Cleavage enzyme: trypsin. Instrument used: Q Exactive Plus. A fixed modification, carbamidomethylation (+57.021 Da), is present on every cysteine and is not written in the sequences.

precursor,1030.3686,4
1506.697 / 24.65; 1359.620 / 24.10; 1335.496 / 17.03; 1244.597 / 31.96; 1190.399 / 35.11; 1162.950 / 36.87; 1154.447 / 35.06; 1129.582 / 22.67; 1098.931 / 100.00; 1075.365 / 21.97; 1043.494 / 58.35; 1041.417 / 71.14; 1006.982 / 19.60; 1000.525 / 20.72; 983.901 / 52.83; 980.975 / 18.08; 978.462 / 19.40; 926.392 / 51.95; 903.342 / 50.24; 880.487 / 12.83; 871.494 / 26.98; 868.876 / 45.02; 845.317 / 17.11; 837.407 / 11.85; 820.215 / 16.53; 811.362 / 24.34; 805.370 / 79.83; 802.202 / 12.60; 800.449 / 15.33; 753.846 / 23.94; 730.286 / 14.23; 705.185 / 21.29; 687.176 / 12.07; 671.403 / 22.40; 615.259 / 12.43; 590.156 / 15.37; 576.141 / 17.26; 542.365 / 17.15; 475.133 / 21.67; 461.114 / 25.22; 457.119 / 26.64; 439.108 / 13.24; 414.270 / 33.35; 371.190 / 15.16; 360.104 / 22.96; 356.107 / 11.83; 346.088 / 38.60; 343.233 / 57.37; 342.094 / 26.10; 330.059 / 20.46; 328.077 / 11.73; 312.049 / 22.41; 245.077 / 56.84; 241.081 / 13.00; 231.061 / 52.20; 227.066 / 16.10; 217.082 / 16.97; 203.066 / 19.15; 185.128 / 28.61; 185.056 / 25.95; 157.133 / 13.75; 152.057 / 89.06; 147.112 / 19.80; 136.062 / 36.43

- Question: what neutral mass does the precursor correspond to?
  (m/z − 1.00728) × 4 = 4117.445 Da.

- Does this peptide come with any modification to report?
  No, nothing to report.

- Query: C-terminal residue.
  Residue: lysine (K).

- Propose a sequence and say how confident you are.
  LAADEDDDDDDEEDDDEDDDDDDFDDEEAEEKAPVK
P(correct): 99%

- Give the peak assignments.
  1098.93: y19^2
1041.42: y18^2
343.23: y3
245.08: int(DE)
983.90: y17^2
231.06: int(DD)
926.39: y16^2
868.88: y15^2
346.09: int(DDD)
1190.40: b11
1154.45: y20-18^2
414.27: y4
1244.60: y11
185.13: b2
871.49: y8
342.09: int(DED-18)
461.11: int(DDDD)
1506.70: y13
811.36: y14^2
1359.62: y12
753.85: y13^2
360.10: int(DED)
1129.58: y10
671.40: y6
1075.37: b10
475.13: int(DEDD)
1000.53: y9
147.11: y1
203.07: int(DD-28)
542.37: y5
845.32: b8
217.08: int(DE-28)
227.07: int(DE-18)
800.45: y7
371.19: b4
730.29: b7
157.13: a2
615.26: b6

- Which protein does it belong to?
  Nucleophosmin (NPM1, P06748), residues 158 to 193.

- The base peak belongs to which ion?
  At m/z 1098.931 the ion is y19^2, which denotes the last 19 residues (DDDDDDFDDEEAEEKAPVK), charge 2+.

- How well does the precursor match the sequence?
  With a calculated m/z of 1030.3694, the error comes to -0.7 ppm.